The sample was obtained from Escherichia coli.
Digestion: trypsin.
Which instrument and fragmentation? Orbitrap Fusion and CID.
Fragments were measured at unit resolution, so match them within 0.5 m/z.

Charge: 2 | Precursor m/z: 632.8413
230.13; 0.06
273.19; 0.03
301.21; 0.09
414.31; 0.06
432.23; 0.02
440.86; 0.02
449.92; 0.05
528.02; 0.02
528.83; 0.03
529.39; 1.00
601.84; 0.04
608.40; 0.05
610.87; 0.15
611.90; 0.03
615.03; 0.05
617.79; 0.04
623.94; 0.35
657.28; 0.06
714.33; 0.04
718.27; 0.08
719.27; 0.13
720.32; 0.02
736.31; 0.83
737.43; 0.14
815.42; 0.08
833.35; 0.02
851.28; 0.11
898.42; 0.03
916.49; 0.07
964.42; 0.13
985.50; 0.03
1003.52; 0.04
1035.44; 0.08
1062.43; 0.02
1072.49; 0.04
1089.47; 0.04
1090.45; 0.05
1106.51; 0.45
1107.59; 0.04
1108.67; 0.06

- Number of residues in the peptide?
  10 amino acid residues.

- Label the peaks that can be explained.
  608.40 → y6+
736.31 → y7+ +Q
851.28 → y8+ +D
964.42 → y9+ +L
301.21 → b1+ +[TMT6plex]-A
414.31 → b2+ +L
529.39 → b3+ +D
657.28 → b4+ +Q
714.33 → b5+ +G
815.42 → b6+ +T
916.49 → b7+ +T
1003.52 → b8+ +S
1090.45 → b9+ +S
432.23 → y4-H2O+
718.27 → y7-H2O+
719.27 → y7-NH3+
833.35 → y8-H2O+
898.42 → b7-H2O+
985.50 → b8-H2O+
1072.49 → b9-H2O+
273.19 → a1+
623.94 → precursor-H2O++
720.32 → y7-NH3+ isotope
737.43 → y7+ isotope

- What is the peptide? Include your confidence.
  [TMT6plex]-ALDQGTTSSR
Posterior probability: 99%